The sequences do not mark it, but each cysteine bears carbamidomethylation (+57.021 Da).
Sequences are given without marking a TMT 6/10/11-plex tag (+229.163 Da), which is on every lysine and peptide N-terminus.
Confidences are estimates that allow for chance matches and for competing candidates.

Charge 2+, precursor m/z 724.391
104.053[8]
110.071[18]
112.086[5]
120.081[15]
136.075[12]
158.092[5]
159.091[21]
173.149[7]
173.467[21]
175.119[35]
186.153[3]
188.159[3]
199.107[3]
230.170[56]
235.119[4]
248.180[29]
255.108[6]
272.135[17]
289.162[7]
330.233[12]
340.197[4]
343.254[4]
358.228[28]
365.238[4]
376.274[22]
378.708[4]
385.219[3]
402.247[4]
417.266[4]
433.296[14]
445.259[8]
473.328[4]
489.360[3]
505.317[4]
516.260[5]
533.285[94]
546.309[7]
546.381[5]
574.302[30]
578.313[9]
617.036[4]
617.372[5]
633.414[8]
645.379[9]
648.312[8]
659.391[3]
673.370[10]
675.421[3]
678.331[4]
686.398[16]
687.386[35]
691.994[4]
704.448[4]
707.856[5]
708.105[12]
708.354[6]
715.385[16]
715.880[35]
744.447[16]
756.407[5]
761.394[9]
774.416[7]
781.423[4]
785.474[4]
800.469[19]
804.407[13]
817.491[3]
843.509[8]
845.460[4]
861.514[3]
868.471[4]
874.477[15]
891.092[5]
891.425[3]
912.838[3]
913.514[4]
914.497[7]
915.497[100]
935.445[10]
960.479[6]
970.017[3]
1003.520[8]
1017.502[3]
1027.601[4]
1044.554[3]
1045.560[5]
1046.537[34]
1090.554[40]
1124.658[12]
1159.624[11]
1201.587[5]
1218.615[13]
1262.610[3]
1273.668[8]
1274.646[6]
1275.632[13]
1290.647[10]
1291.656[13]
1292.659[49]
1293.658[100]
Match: QSELIDMINR 99%
Formula: C58[13C]4H107N16[15N]O20S
Share of listed intensity explained: 50%
Backbone bonds with an ion: 9 of 9
Protein: von Willebrand domain-containing protein (CTHT_0003900, G0RZR5)
Precursor neutral mass: 1446.767 Da
Order taken from the database: none
Peak annotations: 104.053 imm M; 112.086 imm R-NH3; 158.092 y1-NH3; 175.119 y1; 230.170 whole tag; 272.135 y2-NH3; 289.162 y2; 330.233 a1; 358.228 b1; 385.219 y3-NH3; 402.247 y3; 417.266 a2; 445.259 b2; 516.260 y4-NH3; 533.285 y4; 546.309 a3; 574.302 b3; 648.312 y5; 659.391 a4; 687.386 b4; 715.385 parent-H2O 2+; 715.880 parent-NH3 2+; 761.394 y6; 800.469 b5; 874.477 y7; 915.497 b6; 1003.520 y8; 1046.537 b7; 1090.554 y9; 1159.624 b8; 1273.668 b9

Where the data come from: Organism(s): Thermochaetoides thermophila. Recorded for this sample: strain: CGMCC 3.17990; material: mycelium; medium: CCM medium; time: 3 days growth; temperature: 30, 50 and 55 °C mixed in one TMT set; fraction: 1. Enzyme: trypsin. Note that the data were acquired on Q Exactive Plus with HCD fragmentation.